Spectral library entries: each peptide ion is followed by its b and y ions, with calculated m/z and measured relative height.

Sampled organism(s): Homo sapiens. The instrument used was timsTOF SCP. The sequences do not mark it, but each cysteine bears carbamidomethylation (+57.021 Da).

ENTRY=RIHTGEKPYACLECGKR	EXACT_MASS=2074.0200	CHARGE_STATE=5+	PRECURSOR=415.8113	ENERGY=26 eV
	270.1924 | 29% <b2>
	303.2139 | 93% <y2>
	381.7000 | 97% <y6^2>
	407.2514 | 40% <b3>
	411.7327 | 70% <b7^2>
	461.7153 | 83% <y7^2>
	497.2339 | 30% <y8^2>
	508.2990 | 100% <b4>
	520.2661 | 91% <y4>
	565.3205 | 76% <b5>
	649.3086 | 51% <y5>
	694.3631 | 23% <b6>
	762.3927 | 56% <y6>
	922.4233 | 46% <y7>
	993.4604 | 36% <y8>

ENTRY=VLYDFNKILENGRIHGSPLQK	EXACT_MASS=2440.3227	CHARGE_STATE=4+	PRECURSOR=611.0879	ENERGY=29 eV
	275.1714 | 60% <y2>
	388.2554 | 66% <y3>
	440.2560 | 100% <y8^2>
	485.3082 | 60% <y4>
	629.3617 | 36% <y6>
	668.3600 | 68% <y12^2>
	724.9020 | 32% <y13^2>
	752.3614 | 62% <b6>
	781.4441 | 62% <y14^2>
	845.4916 | 56% <y15^2>
	1406.7314 | 12% <b12>

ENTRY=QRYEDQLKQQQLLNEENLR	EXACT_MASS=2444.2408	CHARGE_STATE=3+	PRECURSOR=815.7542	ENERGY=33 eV
	288.2030 | 39% <y2>
	402.2459 | 35% <y3>
	531.2723 | 67% <b8^2>
	531.2885 | 14% <y4>
	564.8040 | 100% <y9^2>
	577.2729 | 22% <b4>
	595.3016 | 36% <b9^2>
	659.3309 | 47% <b10^2>
	660.3311 | 9% <y5>
	692.2998 | 33% <b5>
	692.8626 | 69% <y11^2>
	723.3602 | 56% <b11^2>
	756.9101 | 79% <y12^2>
	774.3741 | 76% <y6>
	779.9023 | 42% <b12^2>
	813.4521 | 53% <y13^2>
	820.3584 | 58% <b6>
	836.4443 | 62% <b13^2>
	877.4814 | 64% <y14^2>
	887.4581 | 64% <y7>
	933.4424 | 48% <b7>
	1000.5422 | 31% <y8>
	1128.6007 | 77% <y9>
	1189.5961 | 23% <b9>
	1256.6593 | 21% <y10>

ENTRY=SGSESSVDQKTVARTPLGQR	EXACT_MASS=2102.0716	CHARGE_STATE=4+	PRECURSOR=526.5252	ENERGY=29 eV
	232.0928 | 69% <b3>
	361.1354 | 31% <b4>
	414.2459 | 92% <y7^2>
	449.7645 | 83% <y8^2>
	473.2831 | 62% <y4>
	499.2987 | 100% <y9^2>
	549.8226 | 74% <y10^2>
	570.3358 | 71% <y5>
	603.2858 | 58% <b12^2>
	613.8701 | 64% <y11^2>
	671.3835 | 51% <y6>
	677.8993 | 85% <y12^2>
	735.4128 | 96% <y13^2>
	784.9470 | 54% <y14^2>
	828.4630 | 49% <y15^2>
	871.9790 | 87% <y16^2>
	936.5003 | 24% <y17^2>

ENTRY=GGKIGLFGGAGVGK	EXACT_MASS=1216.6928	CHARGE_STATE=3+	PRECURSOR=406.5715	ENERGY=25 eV
	243.1452 | 54% <b3>
	303.2027 | 73% <y3>
	360.2242 | 65% <y4>
	413.2507 | 100% <b5>
	431.2613 | 56% <y5>
	488.2827 | 43% <y6>
	488.2847 | 65% <y11^2>
	526.3348 | 47% <b6>
	545.3042 | 52% <y7>
	673.4032 | 36% <b7>
	692.3726 | 42% <y8>
	915.5047 | 45% <b11>

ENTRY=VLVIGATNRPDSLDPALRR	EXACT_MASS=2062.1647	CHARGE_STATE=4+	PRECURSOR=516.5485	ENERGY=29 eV
	213.1598 | 9% <b2>
	306.7007 | 100% <y5^2>
	312.2282 | 9% <b3>
	331.2201 | 14% <y2>
	444.3041 | 6% <y3>
	464.2722 | 9% <y8^2>
	482.3337 | 10% <b5>
	515.3412 | 13% <y4>
	553.3708 | 4% <b6>
	570.3120 | 16% <y10^2>
	612.3940 | 29% <y5>
	705.3840 | 12% <y12^2>
	727.4210 | 12% <y6>
	755.9079 | 12% <y13^2>
	791.4265 | 5% <y14^2>
	819.9371 | 14% <y15^2>
	876.4792 | 6% <y16^2>
	927.5370 | 8% <y8>

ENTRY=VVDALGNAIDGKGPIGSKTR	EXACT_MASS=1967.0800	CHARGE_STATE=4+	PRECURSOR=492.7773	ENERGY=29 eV
	276.1666 | 45% <y2>
	314.1711 | 58% <b3>
	379.7296 | 61% <y7^2>
	385.2082 | 43% <b4>
	404.2616 | 44% <y3>
	408.2403 | 81% <y8^2>
	472.2878 | 100% <y9^2>
	491.2936 | 42% <y4>
	500.7986 | 38% <y10^2>
	548.3151 | 50% <y5>
	558.3120 | 64% <y11^2>
	577.3142 | 54% <b12^2>
	614.8541 | 42% <y12^2>
	650.3726 | 58% <y13^2>
	661.3992 | 50% <y6>
	707.3940 | 50% <y14^2>
	735.9048 | 36% <y15^2>
	758.4519 | 73% <y7>
	782.9201 | 48% <b17^2>
	792.4468 | 45% <y16^2>
	815.4734 | 39% <y8>
	853.4778 | 34% <b9>
	1000.5898 | 33% <y10>
	1115.6167 | 19% <y11>

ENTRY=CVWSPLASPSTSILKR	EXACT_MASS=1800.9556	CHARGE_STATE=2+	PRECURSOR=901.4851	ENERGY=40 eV
	260.1064 | 94% <b2>
	416.2980 | 67% <y3>
	446.1856 | 82% <b3>
	529.3820 | 92% <y4>
	533.2177 | 78% <b4>
	630.2704 | 33% <b5>
	743.3545 | 55% <b6>
	814.3916 | 100% <b7>
	901.4236 | 24% <b8>
	901.5466 | 15% <y8>
	988.5786 | 74% <y9>
	1059.6157 | 40% <y10>
	1172.6997 | 28% <y11>
	1269.7526 | 49% <y12>

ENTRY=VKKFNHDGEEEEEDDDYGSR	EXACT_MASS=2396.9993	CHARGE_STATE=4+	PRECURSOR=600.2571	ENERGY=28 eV
	262.1510 | 21% <y2>
	319.1725 | 100% <y3>
	435.2350 | 39% <b7^2>
	482.2358 | 85% <y4>
	503.3340 | 30% <b4>
	528.2671 | 29% <b9^2>
	592.7884 | 33% <b10^2>
	597.2627 | 27% <y5>
	657.3097 | 47% <b11^2>
	712.2897 | 19% <y6>
	721.8309 | 28% <b12^2>
	754.4359 | 14% <b6>
	786.3522 | 48% <b13^2>
	827.3166 | 42% <y7>
	843.8657 | 10% <b14^2>
	956.3592 | 50% <y8>
	958.8927 | 23% <b16^2>

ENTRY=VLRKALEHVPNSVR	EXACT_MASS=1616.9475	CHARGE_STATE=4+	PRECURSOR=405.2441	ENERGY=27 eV
	274.1874 | 40% <y2>
	361.2194 | 20% <y3>
	369.2609 | 4% <b3>
	405.7634 | 35% <b7^2>
	474.2929 | 100% <b8^2>
	475.2623 | 32% <y4>
	497.3558 | 30% <b4>
	523.8271 | 15% <b9^2>
	568.3929 | 21% <b5>
	572.3151 | 91% <y5>
	572.3535 | 21% <b10^2>
	671.3835 | 9% <y6>
	681.4770 | 20% <b6>
	808.4424 | 21% <y7>
	810.5196 | 36% <b7>
	937.4850 | 7% <y8>
	947.5785 | 21% <b8>

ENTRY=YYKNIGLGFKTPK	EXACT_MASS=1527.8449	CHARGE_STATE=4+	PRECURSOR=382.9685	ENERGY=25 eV
	244.1656 | 77% <y2>
	345.2133 | 89% <y3>
	455.2289 | 100% <b3>
	455.2451 | 83% <b8^2>
	473.3082 | 85% <y4>
	569.2719 | 54% <b4>
	620.3766 | 25% <y5>
	677.3981 | 49% <y6>